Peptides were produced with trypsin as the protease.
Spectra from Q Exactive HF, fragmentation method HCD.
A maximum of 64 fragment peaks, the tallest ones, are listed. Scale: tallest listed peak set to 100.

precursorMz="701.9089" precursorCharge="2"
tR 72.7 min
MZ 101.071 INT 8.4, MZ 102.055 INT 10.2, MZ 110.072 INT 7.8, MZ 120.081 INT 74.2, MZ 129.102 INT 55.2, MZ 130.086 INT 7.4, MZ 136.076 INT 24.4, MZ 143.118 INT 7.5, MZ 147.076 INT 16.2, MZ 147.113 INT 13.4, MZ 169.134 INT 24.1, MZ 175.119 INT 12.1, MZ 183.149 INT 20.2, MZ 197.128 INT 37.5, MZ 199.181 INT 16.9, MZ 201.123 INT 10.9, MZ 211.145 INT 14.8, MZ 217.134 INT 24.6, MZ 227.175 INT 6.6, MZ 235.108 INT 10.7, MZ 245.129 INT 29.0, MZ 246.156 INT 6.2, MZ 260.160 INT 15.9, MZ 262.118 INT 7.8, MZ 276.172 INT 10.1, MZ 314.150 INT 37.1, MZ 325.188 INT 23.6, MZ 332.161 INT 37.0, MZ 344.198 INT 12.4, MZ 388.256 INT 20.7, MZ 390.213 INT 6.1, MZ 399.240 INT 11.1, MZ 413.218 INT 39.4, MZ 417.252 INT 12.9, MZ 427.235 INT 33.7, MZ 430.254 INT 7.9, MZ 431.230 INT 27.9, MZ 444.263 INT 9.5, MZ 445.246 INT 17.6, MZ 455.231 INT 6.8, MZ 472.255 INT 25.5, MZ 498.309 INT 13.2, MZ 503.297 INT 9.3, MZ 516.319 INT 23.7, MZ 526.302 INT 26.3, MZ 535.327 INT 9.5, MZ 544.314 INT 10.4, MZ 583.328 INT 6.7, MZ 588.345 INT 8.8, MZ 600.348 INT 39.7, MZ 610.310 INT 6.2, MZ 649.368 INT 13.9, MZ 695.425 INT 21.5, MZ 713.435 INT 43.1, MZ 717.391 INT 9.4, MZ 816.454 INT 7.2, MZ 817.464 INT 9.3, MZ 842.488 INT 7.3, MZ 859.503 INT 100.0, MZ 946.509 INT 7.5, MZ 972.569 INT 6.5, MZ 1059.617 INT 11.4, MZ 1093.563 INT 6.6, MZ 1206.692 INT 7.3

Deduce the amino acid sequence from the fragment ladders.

A precursor at m/z 701.9089 with charge 2+ means a neutral mass of 1401.803 Da.

From the C-terminus, the y series, with water plus one proton (19.018) as its origin:
y1 147.076: +128.058 = Q
y2 260.160: +113.084 = L/I
y3 388.256: +128.096 = K
y4 535.327: +147.071 = F
y5 649.368: +114.041 = N
y7 859.503: +210.135 = possibly L/I + P
y9 1059.617: +200.114 = possibly L/I + S, or T + V
y10 1206.692: +147.075 = F
Interval from the last y ion to the full peptide (MH+): 196.12 = possibly P + V

b series | from N-terminus | start H+ (1.007):
b2 197.128: +196.121 = possibly P + V
b3 344.198: +147.070 = F
b4 431.230: +87.032 = S
b5 544.314: +113.084 = L/I

That gives (196.121 Da)FSL(210.135 Da)NFKLQ; these steps do not settle the rest. L is written for L/I.

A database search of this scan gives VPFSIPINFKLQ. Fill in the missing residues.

196.121 Da is VP, whose residues add up to 196.121.
210.135 Da is PI, whose residues add up to 210.137.
The peptide's calculated mass is 1401.802 Da.

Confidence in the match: 0.99
What each peak is: 859.503 y7, 120.081 immonium F, 713.435 int(PINFKL), 600.348 int(PINFK), 413.218 b4-H2O, 197.128 b2, 314.150 int(PFS-H2O), 332.161 int(PFS), 431.230 b4, 526.302 b5-H2O, 472.255 int(PINF), 169.134 a2, 516.319 a5, 325.188 int(PIN), 388.256 y3, 445.246 int(PFSI), 147.076 y1, 260.160 y2, 649.368 y5, 344.198 b3, 1059.617 y9, 544.314 b5, 535.327 y4, 503.297 int(INFK), 101.071 immonium Q, 430.254 y7++, 842.488 y7-NH3, 1206.692 y10, 390.213 int(NFK)